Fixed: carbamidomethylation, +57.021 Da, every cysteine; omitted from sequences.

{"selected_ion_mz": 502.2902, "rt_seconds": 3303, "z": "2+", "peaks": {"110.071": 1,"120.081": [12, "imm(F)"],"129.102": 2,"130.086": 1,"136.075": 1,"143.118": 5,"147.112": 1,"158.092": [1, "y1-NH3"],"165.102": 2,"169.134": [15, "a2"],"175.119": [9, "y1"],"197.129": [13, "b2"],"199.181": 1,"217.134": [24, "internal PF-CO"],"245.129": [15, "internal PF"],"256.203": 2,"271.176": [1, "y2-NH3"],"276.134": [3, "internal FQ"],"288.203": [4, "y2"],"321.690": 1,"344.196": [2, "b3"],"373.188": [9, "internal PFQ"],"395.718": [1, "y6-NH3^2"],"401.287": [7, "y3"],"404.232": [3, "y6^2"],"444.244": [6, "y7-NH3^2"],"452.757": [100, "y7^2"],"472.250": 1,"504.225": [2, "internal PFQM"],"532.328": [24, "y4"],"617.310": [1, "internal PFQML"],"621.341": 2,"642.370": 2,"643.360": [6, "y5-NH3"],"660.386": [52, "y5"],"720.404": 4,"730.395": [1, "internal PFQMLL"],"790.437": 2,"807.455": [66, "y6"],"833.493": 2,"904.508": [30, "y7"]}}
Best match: VPFQMLLR
Reliability: 99%
Modified residues: none | Elemental formula: C47H78N12O10S | Mass error: -2.6 ppm | Matched intensity: 93% | Bond coverage: 7 of 7 | Neutral mass: 1002.566 Da | Cleavage: one end was not made by the enzyme | Order not shown by the fragments: none

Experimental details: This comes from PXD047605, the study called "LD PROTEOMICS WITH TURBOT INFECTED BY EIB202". The sample originates from Scophthalmus maximus. Conditions of this sample: material: liver lipid droplets; time: 48 hours post-injection; treatment: PBS injection (control). The digest was prepared with trypsin. Instrument: Q Exactive HF; fragmentation: HCD.